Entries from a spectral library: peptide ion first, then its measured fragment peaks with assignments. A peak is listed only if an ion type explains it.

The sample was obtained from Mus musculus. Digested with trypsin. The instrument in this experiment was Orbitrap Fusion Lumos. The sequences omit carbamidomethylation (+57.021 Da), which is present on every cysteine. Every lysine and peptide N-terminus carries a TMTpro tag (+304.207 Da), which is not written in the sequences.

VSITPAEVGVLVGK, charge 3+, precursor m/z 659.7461
moz = 705.446; height = 1000; ion = b4 / moz = 508.341; height = 737; ion = y2 / moz = 1002.577; height = 554; ion = b7 / moz = 607.409; height = 399; ion = y3 / moz = 298.140; height = 370; ion = int(PAE) / moz = 451.319; height = 319; ion = y1 /
moz = 873.535; height = 313; ion = b6 / moz = 1158.667; height = 295; ion = b9 / moz = 687.435; height = 268; ion = b4-H2O / moz = 604.399; height = 240; ion = b3 / moz = 1086.679; height = 226; ion = y8-H2O / moz = 720.493; height = 168; ion = y4 /
moz = 305.214; height = 104; ion = cleaved tag / moz = 1101.646; height = 99; ion = b8 / moz = 404.282; height = 99; ion = b1 / moz = 169.097; height = 91; ion = int(PA) / moz = 784.488; height = 89; ion = b5-H2O / moz = 454.229; height = 75; ion = int(PAEVG) /
moz = 491.314; height = 73; ion = b2 / moz = 802.498; height = 61; ion = b5 / moz = 270.144; height = 59; ion = int(TPA) / moz = 586.388; height = 46; ion = b3-H2O / moz = 876.582; height = 44; ion = y6
ID confidence: 99%

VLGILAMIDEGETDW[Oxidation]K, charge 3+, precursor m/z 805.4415
moz = 687.471; height = 1000; ion = b4 / moz = 451.319; height = 743; ion = y1 / moz = 871.591; height = 740; ion = b6 / moz = 800.555; height = 688; ion = b5 / moz = 574.387; height = 477; ion = b3 / moz = 635.382; height = 237; ion = y2-H2O /
moz = 404.282; height = 237; ion = b1 / moz = 1002.631; height = 191; ion = b7 / moz = 305.214; height = 185; ion = cleaved tag / moz = 517.366; height = 149; ion = b2 / moz = 869.467; height = 132; ion = y4 / moz = 768.420; height = 122; ion = y3 /
moz = 659.477; height = 97; ion = a4 / moz = 376.287; height = 64; ion = a1 / moz = 245.076; height = 63; ion = int(DE) / moz = 187.071; height = 55; ion = int(EG) / moz = 653.394; height = 50; ion = y2 / moz = 851.455; height = 39; ion = y4-H2O
ID confidence: 90%

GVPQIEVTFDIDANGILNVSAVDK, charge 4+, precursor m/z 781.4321
moz = 686.414; height = 1000; ion = b4 / moz = 461.303; height = 811; ion = b2 / moz = 451.319; height = 560; ion = y1 / moz = 928.541; height = 496; ion = b6 / moz = 566.346; height = 427; ion = y2 / moz = 799.497; height = 424; ion = b5 /
moz = 823.482; height = 395; ion = y5 / moz = 665.414; height = 257; ion = y3 / moz = 736.452; height = 176; ion = y4 / moz = 1027.609; height = 173; ion = b7 / moz = 1128.657; height = 171; ion = b8 / moz = 120.080; height = 126; ion = Imm-F /
moz = 468.246; height = 117; ion = int(PQIE) / moz = 226.118; height = 111; ion = int(PQ) / moz = 1110.646; height = 101; ion = b8-H2O / moz = 433.309; height = 100; ion = a2 / moz = 305.214; height = 96; ion = cleaved tag / moz = 364.149; height = 94; ion = int(TFD) /
moz = 1036.595; height = 82; ion = y7 / moz = 201.123; height = 78; ion = int(VT) / moz = 228.134; height = 76; ion = int(LN) / moz = 243.133; height = 75; ion = int(IE) / moz = 362.235; height = 70; ion = b1 / moz = 922.551; height = 66; ion = y6 /
moz = 1149.677; height = 61; ion = y8
ID confidence: 90%